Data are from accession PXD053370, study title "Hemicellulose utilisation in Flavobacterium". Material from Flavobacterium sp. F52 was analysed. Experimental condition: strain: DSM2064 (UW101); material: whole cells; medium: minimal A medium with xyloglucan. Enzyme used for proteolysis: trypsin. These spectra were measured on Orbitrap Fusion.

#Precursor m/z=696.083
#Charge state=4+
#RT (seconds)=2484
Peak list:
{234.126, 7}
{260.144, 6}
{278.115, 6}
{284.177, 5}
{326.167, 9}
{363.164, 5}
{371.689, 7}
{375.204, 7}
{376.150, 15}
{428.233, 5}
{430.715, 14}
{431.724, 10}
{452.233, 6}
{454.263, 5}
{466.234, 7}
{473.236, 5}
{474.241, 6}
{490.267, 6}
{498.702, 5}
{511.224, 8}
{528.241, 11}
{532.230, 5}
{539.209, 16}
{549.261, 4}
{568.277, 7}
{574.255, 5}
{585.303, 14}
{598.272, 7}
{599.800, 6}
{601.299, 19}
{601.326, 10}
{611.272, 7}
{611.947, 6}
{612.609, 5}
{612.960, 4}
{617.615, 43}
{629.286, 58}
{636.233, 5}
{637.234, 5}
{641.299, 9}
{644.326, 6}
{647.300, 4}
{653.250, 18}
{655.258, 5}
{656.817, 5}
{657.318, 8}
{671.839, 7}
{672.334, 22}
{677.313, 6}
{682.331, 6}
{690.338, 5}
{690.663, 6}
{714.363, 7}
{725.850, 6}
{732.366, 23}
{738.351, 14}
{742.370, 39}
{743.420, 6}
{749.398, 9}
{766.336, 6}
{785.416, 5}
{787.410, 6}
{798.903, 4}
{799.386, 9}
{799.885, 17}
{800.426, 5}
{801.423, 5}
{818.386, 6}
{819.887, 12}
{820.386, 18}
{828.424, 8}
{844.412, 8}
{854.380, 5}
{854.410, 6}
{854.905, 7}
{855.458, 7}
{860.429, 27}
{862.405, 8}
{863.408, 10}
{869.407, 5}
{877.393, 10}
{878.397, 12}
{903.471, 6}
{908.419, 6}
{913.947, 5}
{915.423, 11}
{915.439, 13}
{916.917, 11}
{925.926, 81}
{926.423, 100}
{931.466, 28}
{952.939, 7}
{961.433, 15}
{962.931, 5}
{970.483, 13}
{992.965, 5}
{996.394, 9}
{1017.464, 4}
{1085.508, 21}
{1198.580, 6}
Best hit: MKPDLFQAPDYYNLDDLLTDEHK (prob. 99%)
Theoretical neutral mass: 2780.3003 Da
Matched intensity: 67%
Bond coverage: 17 of 22
Observed mass: 2780.303 Da
Order taken from the database: M1-K2, P3-L5, D20-E21, H22-K23
Fragment ions:
m/z 284.177: y2
m/z 528.241: y4
m/z 629.286: y5
m/z 742.370: y6
m/z 371.689: y6++
m/z 855.458: y7
m/z 428.233: y7++
m/z 970.483: y8
m/z 1085.508: y9
m/z 1198.580: y10
m/z 599.800: y10++
m/z 656.817: y11++
m/z 738.351: y12++
m/z 819.887: y13++
m/z 877.393: y14++
m/z 925.926: y15++
m/z 617.615: y15+++
m/z 961.433: y16++
m/z 641.299: y16+++
m/z 260.144: b2
m/z 585.303: b5
m/z 732.366: b6
m/z 860.429: b7
m/z 430.715: b7++
m/z 931.466: b8
m/z 466.234: b8++
m/z 511.224: y4-NH3
m/z 611.272: y5-H2O
m/z 916.917: y15-H2O++
m/z 952.939: y16-NH3++
m/z 568.277: b5-NH3
m/z 714.363: b6-H2O
m/z 903.471: a8
m/z 376.150: internal-PDY
m/z 454.263: internal-KPDL
m/z 473.236: internal-PDLF
m/z 539.209: internal-PDYY
m/z 601.299: internal-PDLFQ
m/z 653.250: internal-PDYYN
m/z 672.334: internal-PDLFQA
m/z 766.336: internal-PDYYNL
m/z 657.318: y11++ 13C
m/z 820.386: y13++ 13C
m/z 926.423: y15++ 13C